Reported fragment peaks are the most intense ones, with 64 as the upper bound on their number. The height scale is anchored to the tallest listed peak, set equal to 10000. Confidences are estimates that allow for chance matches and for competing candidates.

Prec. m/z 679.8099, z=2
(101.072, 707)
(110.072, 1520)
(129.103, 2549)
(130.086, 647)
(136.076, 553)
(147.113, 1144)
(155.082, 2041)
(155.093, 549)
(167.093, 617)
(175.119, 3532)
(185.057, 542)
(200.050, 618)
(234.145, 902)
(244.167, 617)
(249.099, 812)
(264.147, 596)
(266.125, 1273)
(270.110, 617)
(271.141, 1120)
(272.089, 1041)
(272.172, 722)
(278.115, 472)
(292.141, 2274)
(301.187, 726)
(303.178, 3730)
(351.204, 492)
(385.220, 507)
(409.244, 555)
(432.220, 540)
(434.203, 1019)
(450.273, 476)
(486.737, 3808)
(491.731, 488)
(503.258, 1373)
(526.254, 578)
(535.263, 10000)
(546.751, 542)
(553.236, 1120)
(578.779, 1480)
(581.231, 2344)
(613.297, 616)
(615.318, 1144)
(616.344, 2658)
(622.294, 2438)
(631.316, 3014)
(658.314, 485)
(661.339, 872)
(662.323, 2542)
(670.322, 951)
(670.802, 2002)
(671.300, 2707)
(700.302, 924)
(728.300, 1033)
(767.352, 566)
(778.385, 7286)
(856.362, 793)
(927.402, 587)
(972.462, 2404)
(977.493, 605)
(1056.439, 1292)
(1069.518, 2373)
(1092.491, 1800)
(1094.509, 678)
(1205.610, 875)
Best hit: DSSPH(cam)FQAEQR
Assignment confidence: strong
Calculated mass: 1357.6011 Da | Precursor error: +3.1 ppm | Intensity explained: 65% | Bonds covered: 10 of 10 | From protein: SUN domain-containing protein 2 (SUN2, Q9UH99) | Protein positions: 265-275 | Taxon: Homo sapiens | Precursor neutral mass: 1357.605 Da | Residues whose order the peaks leave open: none
Interpreted peaks:
(101.072, 707) (immonium Q)
(110.072, 1520) (immonium H)
(129.103, 2549) (none)
(130.086, 647) (none)
(136.076, 553) (none)
(147.113, 1144) (none)
(155.082, 2041) (none)
(155.093, 549) (none)
(167.093, 617) (none)
(175.119, 3532) (y1)
(185.057, 542) (b2-H2O)
(200.050, 618) (none)
(234.145, 902) (none)
(244.167, 617) (none)
(249.099, 812) (none)
(264.147, 596) (internal PH(cam)-CO)
(266.125, 1273) (none)
(270.110, 617) (none)
(271.141, 1120) (none)
(272.089, 1041) (b3-H2O)
(272.172, 722) (none)
(278.115, 472) (none)
(292.141, 2274) (internal PH(cam))
(301.187, 726) (none)
(303.178, 3730) (y2)
(351.204, 492) (none)
(385.220, 507) (none)
(409.244, 555) (none)
(432.220, 540) (y3)
(434.203, 1019) (none)
(450.273, 476) (none)
(486.737, 3808) (y7++)
(491.731, 488) (none)
(503.258, 1373) (y4)
(526.254, 578) (y8-H2O++)
(535.263, 10000) (y8++)
(546.751, 542) (none)
(553.236, 1120) (a5)
(578.779, 1480) (y9++)
(581.231, 2344) (b5)
(613.297, 616) (none)
(615.318, 1144) (none)
(616.344, 2658) (none)
(622.294, 2438) (y10++)
(631.316, 3014) (y5)
(658.314, 485) (none)
(661.339, 872) (none)
(662.323, 2542) (none)
(670.322, 951) (none)
(670.802, 2002) (prec-H2O++)
(671.300, 2707) (prec-NH3++)
(700.302, 924) (a6)
(728.300, 1033) (b6)
(767.352, 566) (internal PH(cam)FQAE)
(778.385, 7286) (y6)
(856.362, 793) (b7)
(927.402, 587) (b8)
(972.462, 2404) (y7)
(977.493, 605) (none)
(1056.439, 1292) (b9)
(1069.518, 2373) (y8)
(1092.491, 1800) (none)
(1094.509, 678) (none)
(1205.610, 875) (none)

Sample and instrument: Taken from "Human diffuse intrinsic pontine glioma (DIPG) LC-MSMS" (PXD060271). The sample originates from Homo sapiens. The study examines how H3.3K27M oncohistones drive CREB5/ID1 expression to sustain stem-like states in diffuse intrinsic pontine glioma (DIPG) cells, and how CREB5 works with the chromatin remodeler BRG1. This dataset is an anti-Flag immunoprecipitation mass spectrometry experiment in DIPG cells, comparing a Flag-tagged bait with an empty vector control. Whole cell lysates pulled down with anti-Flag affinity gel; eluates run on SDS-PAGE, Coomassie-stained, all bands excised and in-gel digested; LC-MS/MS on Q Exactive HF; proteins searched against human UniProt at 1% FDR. Digest: trypsin. The instrument in this experiment was Q Exactive HF; ions were fragmented by HCD.